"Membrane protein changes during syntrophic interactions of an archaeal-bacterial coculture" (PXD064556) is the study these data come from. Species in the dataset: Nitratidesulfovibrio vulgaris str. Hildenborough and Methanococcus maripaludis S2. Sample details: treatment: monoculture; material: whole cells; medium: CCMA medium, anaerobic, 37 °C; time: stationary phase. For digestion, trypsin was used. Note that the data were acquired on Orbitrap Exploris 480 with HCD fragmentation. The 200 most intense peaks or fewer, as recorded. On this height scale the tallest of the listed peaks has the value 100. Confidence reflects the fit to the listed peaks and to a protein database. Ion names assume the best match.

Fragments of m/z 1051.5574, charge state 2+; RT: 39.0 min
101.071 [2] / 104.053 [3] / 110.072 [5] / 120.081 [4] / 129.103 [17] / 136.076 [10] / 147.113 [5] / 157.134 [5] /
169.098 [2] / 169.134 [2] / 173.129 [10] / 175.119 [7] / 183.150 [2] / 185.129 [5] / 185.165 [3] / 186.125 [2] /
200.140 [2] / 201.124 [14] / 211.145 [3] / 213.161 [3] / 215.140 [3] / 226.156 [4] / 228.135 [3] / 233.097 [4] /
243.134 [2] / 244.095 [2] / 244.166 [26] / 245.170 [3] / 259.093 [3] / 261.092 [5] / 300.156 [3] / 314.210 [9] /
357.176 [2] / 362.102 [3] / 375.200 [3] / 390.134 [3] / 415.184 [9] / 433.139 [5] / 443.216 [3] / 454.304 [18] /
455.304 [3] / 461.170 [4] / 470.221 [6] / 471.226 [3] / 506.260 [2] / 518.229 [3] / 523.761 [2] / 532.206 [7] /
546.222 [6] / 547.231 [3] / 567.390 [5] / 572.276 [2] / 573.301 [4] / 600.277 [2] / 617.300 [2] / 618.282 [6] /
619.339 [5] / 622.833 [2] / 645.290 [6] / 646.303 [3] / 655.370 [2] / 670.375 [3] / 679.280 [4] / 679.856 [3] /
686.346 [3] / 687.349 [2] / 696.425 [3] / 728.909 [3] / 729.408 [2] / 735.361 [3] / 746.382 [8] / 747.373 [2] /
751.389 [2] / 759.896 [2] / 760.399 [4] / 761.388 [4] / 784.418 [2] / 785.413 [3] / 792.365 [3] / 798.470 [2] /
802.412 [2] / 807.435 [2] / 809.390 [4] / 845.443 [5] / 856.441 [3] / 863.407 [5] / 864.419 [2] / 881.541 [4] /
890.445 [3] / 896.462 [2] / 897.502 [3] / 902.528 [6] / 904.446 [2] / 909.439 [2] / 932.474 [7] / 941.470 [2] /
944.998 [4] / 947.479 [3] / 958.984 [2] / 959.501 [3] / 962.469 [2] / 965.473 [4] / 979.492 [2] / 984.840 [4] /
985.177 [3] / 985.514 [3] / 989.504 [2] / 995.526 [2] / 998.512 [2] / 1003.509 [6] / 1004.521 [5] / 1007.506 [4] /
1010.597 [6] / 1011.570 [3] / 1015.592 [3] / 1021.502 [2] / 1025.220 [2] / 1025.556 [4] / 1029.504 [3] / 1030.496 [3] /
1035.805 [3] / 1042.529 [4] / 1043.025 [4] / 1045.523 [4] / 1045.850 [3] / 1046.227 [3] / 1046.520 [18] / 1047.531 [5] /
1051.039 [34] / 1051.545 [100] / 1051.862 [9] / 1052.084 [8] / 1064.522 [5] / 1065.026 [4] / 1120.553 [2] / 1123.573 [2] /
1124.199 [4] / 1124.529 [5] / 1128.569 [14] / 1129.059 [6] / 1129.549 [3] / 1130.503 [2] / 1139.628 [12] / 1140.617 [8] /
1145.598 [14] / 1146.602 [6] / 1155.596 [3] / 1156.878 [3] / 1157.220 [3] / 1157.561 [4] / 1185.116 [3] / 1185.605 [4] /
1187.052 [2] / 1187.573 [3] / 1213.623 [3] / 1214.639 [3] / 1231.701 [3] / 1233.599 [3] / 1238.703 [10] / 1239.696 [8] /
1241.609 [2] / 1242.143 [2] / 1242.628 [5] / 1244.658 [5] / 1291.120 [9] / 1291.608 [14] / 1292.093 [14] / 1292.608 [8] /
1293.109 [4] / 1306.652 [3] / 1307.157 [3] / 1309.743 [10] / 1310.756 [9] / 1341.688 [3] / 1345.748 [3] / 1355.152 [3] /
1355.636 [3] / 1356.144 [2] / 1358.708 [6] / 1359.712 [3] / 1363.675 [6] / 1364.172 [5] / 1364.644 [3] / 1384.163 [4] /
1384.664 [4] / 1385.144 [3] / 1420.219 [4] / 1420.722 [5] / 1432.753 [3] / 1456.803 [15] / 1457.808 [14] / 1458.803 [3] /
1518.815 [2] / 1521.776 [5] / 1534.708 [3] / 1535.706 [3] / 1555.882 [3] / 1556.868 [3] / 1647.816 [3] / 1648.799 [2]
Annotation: y1 175.119; y8 902.528; a2 157.134; b2 185.129; y5 619.339; p-H2O++ 1042.529; p-H2O++ isotope 1043.025; y18-NH3++ 1007.506; y11-NH3 1214.639; b4 443.216; y13 1432.753; y12 1345.748; y11 1231.701; y17++ 959.501; y4 506.260
First choice: AIEELNSNSEIGLIITTER - probable
PTMs: none | Formula: C89H152N24O34 | Monoisotopic mass: 2101.0903 Da | Precursor mass error: +4.7 ppm | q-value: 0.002 | Taxon: Methanococcus maripaludis | Order not shown by the fragments: A1-I2, L5-N6, S9-I11, G12-I14, T16-E18